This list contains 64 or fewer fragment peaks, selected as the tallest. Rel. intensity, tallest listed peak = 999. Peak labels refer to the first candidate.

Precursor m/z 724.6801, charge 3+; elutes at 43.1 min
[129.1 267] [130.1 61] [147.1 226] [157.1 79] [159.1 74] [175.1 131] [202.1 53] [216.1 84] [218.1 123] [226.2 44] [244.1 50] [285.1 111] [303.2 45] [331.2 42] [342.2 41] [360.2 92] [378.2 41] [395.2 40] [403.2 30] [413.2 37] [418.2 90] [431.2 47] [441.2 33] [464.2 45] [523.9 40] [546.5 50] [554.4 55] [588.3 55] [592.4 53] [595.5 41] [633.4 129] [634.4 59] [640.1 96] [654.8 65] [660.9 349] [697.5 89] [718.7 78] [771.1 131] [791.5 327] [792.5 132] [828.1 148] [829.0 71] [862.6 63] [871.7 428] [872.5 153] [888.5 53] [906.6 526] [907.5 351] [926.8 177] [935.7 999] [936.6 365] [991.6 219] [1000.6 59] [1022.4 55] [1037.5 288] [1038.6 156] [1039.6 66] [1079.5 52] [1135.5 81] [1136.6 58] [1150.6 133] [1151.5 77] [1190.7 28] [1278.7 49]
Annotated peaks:
m/z 935.7: y18^2
m/z 906.6: y9
m/z 871.7: y16^2
m/z 907.5: y9 M+1
m/z 791.5: y8
m/z 1037.5: y10
m/z 129.1: y1-H2O
m/z 147.1: y1 or a2
m/z 1038.6: y10 M+1
m/z 828.1: y15^2
m/z 1150.6: y11
m/z 792.5: y8 M+1
m/z 175.1: b2
m/z 771.1: y14^2
m/z 633.4: y6
m/z 218.1: y2
m/z 285.1: b3-H2O
m/z 640.1: y12^2
m/z 360.2: b4
m/z 418.2: y4
m/z 697.5: y13^2
m/z 216.1: b5^2
m/z 1135.5: b11
m/z 157.1: b2-H2O
m/z 718.7: p-H2O^3
m/z 1151.5: y11 M+1
m/z 862.6: y16-H2O^2
m/z 634.4: y6 M+1
m/z 1136.6: b11 M+1
m/z 1022.4: b10
m/z 888.5: y9-H2O
m/z 1278.7: y12
m/z 431.2: b5
m/z 303.2: b3
m/z 331.2: y3
m/z 342.2: b4-H2O
m/z 413.2: b5-H2O
m/z 403.2: a5
Proposed peptides: {"SSQGASNFDKLMDGTSQSLAK": "99%"}
Modified residues: none | Molecular formula: C89H146N26O35S | Calculated mass: 2171.0165 Da | Error: +0.9 ppm | Share of listed intensity explained: 72% | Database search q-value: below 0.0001 | Source protein: Wings apart-like protein homolog (Wapl, Q65Z40) | Precursor neutral mass: 2171.018 Da | Residues whose order the peaks leave open: G14-T15, S16-Q17, A20-K21

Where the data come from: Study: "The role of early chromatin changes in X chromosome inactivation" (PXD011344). In terms of species, the sample is from Mus musculus. Sample details: strain: TX1072 female embryonic stem cell line or derived clone; material: embryonic stem cell nuclear extract; extract: anti-FLAG immunoprecipitation, on-bead digest. Proteolytic enzyme: trypsin. Instrument: Orbitrap Fusion; fragmentation: HCD. Expect fragment mass errors of up to 0.5 m/z.